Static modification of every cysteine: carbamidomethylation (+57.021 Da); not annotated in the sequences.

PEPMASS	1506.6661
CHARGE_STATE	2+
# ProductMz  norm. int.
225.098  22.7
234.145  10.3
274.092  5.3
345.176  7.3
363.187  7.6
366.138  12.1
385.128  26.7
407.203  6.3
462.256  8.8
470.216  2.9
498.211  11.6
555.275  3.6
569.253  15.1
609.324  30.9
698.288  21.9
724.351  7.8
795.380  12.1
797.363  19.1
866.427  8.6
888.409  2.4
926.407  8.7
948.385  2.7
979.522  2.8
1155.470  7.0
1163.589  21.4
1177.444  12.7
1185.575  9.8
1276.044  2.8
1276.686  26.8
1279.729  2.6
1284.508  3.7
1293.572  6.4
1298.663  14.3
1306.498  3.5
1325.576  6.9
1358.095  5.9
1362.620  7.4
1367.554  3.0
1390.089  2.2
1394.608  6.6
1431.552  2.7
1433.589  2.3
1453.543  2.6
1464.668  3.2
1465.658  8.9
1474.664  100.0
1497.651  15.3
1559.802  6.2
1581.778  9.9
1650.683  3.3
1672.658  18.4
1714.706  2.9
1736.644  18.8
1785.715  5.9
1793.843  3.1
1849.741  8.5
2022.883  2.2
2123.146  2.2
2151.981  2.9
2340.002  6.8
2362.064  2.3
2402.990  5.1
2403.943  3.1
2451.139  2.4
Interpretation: SHCIAEVENDEM[Oxidation]PADLPSLAADFVESK with a sodium ion in place of a proton (+21.982 Da); the site is not settled
How sure: 90%
Protein's organism: Homo sapiens | Precursor neutral mass: 3011.318 Da
Fragment annotation: 225.098 is b2, 234.145 is y2, 345.176 is y3-H2O, 363.187 is y3, 385.128 is b3, 462.256 is y4, 470.216 is a4, 498.211 is b4, 555.275 is internal-PSLAAD, 569.253 is b5, 609.324 is y5, 698.288 is b6, 724.351 is y6, 795.380 is y7, 797.363 is b7, 866.427 is y8, 926.407 is b8, 979.522 is y9, 1163.589 is y11, 1177.444 is b10, 1276.044 is b23²⁺, 1276.686 is y12, 1306.498 is b11, 1325.576 is b24²⁺, 1362.620 is y25-CH4SO²⁺, 1390.089 is b25²⁺, 1394.608 is y25²⁺, 1433.589 is b26²⁺, 1453.543 is b12, 1474.664 is prec-CH4SO²⁺, 1497.651 is prec-H2O²⁺, 1559.802 is y15, 1672.658 is b15-CH4SO, 1736.644 is b15, 1849.741 is b16, 2151.981 is y20-CH4SO, 2340.002 is b22-CH4SO

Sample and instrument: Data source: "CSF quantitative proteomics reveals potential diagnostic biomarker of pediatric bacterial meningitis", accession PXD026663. Origin (species): Homo sapiens. Experimental condition: material: cerebrospinal fluid. The digestion used trypsin. For these measurements the instrument was Q Exactive. These are deconvoluted peaks, so an ion of higher charge, the precursor included, can appear at its 1+ m/z.